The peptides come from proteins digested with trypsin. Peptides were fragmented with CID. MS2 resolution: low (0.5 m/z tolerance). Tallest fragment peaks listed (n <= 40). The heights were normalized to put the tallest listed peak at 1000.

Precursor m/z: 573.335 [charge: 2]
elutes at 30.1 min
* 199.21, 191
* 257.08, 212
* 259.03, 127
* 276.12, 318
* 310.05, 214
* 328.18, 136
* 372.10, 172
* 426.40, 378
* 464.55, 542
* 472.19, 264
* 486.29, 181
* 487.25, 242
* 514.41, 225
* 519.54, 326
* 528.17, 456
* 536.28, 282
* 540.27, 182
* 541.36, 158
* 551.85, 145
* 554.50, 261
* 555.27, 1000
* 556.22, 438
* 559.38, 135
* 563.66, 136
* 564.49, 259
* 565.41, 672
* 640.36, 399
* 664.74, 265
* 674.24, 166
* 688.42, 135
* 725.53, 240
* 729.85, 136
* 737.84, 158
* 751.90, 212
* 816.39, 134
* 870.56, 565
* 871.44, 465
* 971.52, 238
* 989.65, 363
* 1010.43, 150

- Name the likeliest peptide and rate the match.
  1. RAISIVTETR - 98%

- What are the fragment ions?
  259.03 [y2-NH3], 276.12 [y2], 486.29 [b9^2+ or y9-H2O^2+], 541.36 [b5], 564.49 [prec-H2O^2+], 640.36 [b6], 870.56 [b8], 971.52 [b9], 989.65 [y9]

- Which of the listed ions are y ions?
  y2 and y9.

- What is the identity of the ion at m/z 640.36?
  Peak at m/z 640.36, assigned b6: the first 6 residues (RAISIV), charge 1+.

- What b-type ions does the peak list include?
  b5, b6, b8 and b9.

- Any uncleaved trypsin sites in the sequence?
  Yes, 1; the enzyme did not cut after R1.